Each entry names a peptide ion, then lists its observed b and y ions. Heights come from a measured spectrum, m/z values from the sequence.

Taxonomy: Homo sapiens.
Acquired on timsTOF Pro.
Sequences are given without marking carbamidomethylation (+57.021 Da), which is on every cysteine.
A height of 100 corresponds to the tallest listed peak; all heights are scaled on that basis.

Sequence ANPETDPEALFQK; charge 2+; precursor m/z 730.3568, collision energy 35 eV
275.171:30 <y2>
412.183:62 <b4>
422.240:73 <y3>
513.230:83 <b5>
535.324:19 <y4>
606.361:100 <y5>
628.257:43 <b6>
735.404:42 <y6>
832.456:43 <y7>
947.483:33 <y8>
1048.531:52 <y9>
1177.573:42 <y10>
1185.542:15 <b11>
1274.626:34 <y11>

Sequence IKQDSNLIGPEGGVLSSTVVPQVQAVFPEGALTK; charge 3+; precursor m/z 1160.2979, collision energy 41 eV
361.245:32 <y3>
370.245:48 <b3>
489.303:28 <y5>
572.304:14 <b5>
630.353:32 <y12++>
686.347:30 <b6>
694.383:45 <y13++>
715.398:29 <y7>
742.909:100 <y14++>
792.443:36 <y15++>
799.431:30 <b7>
804.933:63 <b16++>
862.467:17 <y8>
898.973:39 <b18++>
912.515:27 <b8>
948.507:32 <b19++>
961.535:13 <y9>
969.536:26 <b9>
998.042:43 <b20++>
1032.572:27 <y10>
1036.075:36 <y20++>
1142.631:28 <y23++>
1160.131:43 <b23++>
1160.631:53 <y11>
1224.161:34 <b24++>
1252.653:34 <b12>
1259.699:20 <y12>
1382.748:17 <b27++>
1387.758:5 <y13>
1484.811:24 <y14>

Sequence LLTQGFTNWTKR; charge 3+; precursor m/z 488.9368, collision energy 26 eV
227.175:80 <b2>
303.214:56 <y2>
328.223:32 <b3>
403.219:66 <y6++>
404.262:22 <y3>
476.754:47 <y7++>
505.264:96 <y8++>
569.294:100 <y9++>
590.341:52 <y4>
619.817:61 <y10++>
676.359:66 <y11++>
704.384:58 <y5>
805.432:47 <y6>
952.500:38 <y7>
1009.521:35 <y8>

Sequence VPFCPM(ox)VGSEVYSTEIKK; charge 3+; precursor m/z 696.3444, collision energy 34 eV
275.208:45 <y2>
344.197:50 <b3>
434.742:6 <y7++>
484.277:80 <y8++>
504.228:68 <b4>
517.334:51 <y4>
592.314:46 <y10++>
601.280:100 <b5>
618.382:39 <y5>
705.414:86 <y6>
748.316:77 <b6>
847.384:28 <b7>
868.477:48 <y7>
872.418:32 <y15++>
904.406:23 <b8>
945.952:24 <y16++>
967.546:36 <y8>
991.438:6 <b9>
1096.589:44 <y9>
1120.480:39 <b10>
1183.620:15 <y10>
1219.549:14 <b11>

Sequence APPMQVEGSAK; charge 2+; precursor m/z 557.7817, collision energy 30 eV
362.203:43 <y4>
397.190:33 <b4>
491.246:38 <y5>
590.314:43 <y6>
718.373:36 <y7>
849.413:38 <y8>
897.413:20 <b9>
946.466:100 <y9>
1043.519:26 <y10>

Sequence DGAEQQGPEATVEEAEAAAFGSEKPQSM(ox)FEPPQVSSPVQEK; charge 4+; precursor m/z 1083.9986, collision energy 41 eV
252.145:16 <y4++>
373.135:47 <b4>
598.320:100 <y11++>
629.253:47 <b6>
662.841:99 <y12++>
965.964:59 <y17++>
1084.454:58 <b11>
1094.533:46 <y19++>
1098.579:17 <y10>
1138.049:67 <y20++>
1166.560:59 <y21++>
1183.523:50 <b12>
1195.632:58 <y11>
1240.094:69 <y22++>
1311.131:48 <y24++>
1641.688:44 <b16>

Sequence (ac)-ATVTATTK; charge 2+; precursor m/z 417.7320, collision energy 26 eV
248.160:22 <y2>
314.171:11 <b3>
349.208:35 <y3>
415.219:12 <b4>
420.245:38 <y4>
486.256:18 <b5>
521.293:100 <y5>
620.361:28 <y6>
721.409:10 <y7>

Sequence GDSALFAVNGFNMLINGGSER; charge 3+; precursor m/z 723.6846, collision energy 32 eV
331.125:92 <b4>
619.279:100 <y6>
619.303:35 <y11++>
662.314:36 <b7>
732.363:9 <y7>
761.383:60 <b8>
845.448:19 <y8>